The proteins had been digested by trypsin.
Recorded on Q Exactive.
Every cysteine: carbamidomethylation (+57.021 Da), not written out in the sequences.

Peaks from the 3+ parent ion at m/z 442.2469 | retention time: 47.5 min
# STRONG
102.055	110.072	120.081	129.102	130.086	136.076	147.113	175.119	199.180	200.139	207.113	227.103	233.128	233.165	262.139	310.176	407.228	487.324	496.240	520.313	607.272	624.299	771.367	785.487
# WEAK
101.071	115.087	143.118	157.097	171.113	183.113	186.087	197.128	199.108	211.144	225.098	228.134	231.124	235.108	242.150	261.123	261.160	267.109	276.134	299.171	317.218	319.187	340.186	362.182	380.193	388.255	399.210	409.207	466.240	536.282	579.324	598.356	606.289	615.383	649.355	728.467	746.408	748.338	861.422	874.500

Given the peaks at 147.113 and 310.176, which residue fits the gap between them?
The gap is 163.063, which matches tyrosine (Y), residue mass 163.063.

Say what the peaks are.
147.113 -> y1 | 310.176 -> y2 | 407.228 -> y3 | 520.313 -> y4 | 649.355 -> y5 | 746.408 -> y6 | 200.139 -> b2 | 466.240 -> b4 | 579.324 -> b5 | 129.102 -> y1-H2O | 130.086 -> y1-NH3 | 183.113 -> b2-NH3 | 319.187 -> b3-H2O | 340.186 -> int(ELP) | 362.182 -> int(HEL-H2O) | 380.193 -> int(HEL) | 102.055 -> imm E | 110.072 -> imm H | 136.076 -> imm Y

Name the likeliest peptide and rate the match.
AKHELPELPYK (confidence 0.99)
Apparently also in the isolation window: VGLQVAAVK (2+, m/z 442.78): 157.097 -> b2 | 317.218 -> y3 | 388.255 -> y4 | 487.324 -> y5 | 615.383 -> y6 | 728.467 -> y7 | 785.487 -> y8